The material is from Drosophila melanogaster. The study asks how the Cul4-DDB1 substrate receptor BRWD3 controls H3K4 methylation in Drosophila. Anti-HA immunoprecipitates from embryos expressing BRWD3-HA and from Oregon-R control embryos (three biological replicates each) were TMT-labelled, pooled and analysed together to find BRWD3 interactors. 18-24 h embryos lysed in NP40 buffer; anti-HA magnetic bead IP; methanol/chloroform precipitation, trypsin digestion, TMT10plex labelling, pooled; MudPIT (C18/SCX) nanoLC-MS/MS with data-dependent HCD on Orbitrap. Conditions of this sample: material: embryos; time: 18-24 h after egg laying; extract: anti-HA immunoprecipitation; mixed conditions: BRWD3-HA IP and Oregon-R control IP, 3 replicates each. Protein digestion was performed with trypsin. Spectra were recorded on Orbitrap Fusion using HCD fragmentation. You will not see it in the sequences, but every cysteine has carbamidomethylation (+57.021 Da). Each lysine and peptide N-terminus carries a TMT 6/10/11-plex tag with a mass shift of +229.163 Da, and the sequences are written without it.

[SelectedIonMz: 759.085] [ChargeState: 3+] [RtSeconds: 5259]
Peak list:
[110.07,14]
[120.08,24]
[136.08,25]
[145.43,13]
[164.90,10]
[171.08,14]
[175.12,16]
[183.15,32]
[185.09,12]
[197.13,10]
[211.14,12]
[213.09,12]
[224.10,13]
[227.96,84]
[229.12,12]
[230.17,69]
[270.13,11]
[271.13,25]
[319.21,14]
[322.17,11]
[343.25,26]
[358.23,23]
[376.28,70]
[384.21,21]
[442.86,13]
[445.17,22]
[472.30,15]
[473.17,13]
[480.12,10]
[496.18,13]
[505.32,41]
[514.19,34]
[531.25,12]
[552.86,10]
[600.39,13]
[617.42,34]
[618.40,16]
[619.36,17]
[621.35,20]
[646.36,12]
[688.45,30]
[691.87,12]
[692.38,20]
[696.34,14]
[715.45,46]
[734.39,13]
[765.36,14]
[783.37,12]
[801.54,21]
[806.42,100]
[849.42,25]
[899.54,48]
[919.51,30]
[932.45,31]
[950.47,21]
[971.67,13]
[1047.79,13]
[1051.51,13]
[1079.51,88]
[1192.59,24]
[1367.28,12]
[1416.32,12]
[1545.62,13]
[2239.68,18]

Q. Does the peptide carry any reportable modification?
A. No.

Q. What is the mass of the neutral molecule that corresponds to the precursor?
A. 2274.233 Da, calculated as (m/z − 1.00728) × 3.

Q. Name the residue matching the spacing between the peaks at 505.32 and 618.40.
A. Measured gap 113.08 versus residue mass 113.08: a match to leucine or isoleucine (L/I).

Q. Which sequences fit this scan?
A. LEFDDTELLAPSPLEK
Posterior probability: 0.99

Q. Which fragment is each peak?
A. b7 1079.51 | y1 376.28 | tag ion 230.17 | y6 899.54 | y4 715.45 | y2 505.32 | b6-H2O 932.45 | b1 343.25 | b5 849.42 | b8 1192.59 | F immonium 120.08 | y4++ 358.23 | b6 950.47 | b3 619.36 | y3 618.40 | b2 472.30 | a7 1051.51 | y3-H2O 600.39 | b4 734.39

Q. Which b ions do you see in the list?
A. b1, b2, b3, b4, b5, b6, b7 and b8.

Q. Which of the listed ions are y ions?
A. y1, y2, y3, y4 and y6.

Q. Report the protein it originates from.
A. Rho GTPase-activating protein 68F (RhoGAP68F, Q9VTU3), residues 40 to 55.